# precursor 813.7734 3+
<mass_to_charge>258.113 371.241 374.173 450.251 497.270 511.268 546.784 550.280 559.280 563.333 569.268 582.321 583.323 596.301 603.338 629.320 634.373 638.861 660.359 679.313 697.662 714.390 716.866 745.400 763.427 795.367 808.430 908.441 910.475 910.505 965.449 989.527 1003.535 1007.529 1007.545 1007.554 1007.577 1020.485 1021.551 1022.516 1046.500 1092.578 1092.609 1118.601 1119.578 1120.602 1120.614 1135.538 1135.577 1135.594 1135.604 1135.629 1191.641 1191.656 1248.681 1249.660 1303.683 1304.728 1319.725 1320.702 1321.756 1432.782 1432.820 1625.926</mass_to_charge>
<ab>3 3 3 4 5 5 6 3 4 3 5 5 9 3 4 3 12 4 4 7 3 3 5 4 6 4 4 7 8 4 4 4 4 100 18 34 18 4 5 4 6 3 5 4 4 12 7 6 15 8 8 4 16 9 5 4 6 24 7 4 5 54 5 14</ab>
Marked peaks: {"1007.529": "y9", "1432.782": "b13", "1304.728": "b12", "1191.641": "b11", "634.373": "y6", "1120.602": "b10", "1135.594": "y10", "910.475": "y8", "908.441": "b8", "1319.725": "y12", "763.427": "y7", "1092.609": "a10", "511.268": "b9++", "1248.681": "y11", "569.268": "b5", "1021.551": "b9", "450.251": "y4", "559.280": "y10-H2O++", "1022.516": "b19-NH3++", "795.367": "b7", "660.359": "y12++", "989.527": "y9-H2O", "1003.535": "b9-H2O", "745.400": "y7-H2O", "1118.601": "y10-NH3", "374.173": "internal PFE", "563.333": "y5"}
Candidate: DTSHKPELLVALQPFEALAGFR (confident, 99%)
Molecular formula: C112H175N29O32
Calculated monoisotopic mass: 2438.2958 Da
Mass error: +1.1 ppm
Matched intensity: 56%
Backbone bonds with an ion: 13 of 21
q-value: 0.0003
Residues the ladder does not order: D1-K5, P6-E7, A19-R22

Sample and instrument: Conditions of this sample: organism: Mycobacterium bovis BCG; medium: Sauton medium; extract: SDS-PAGE gel band, in-gel trypsin digest. The protease used was trypsin. Which instrument? TripleTOF 5600.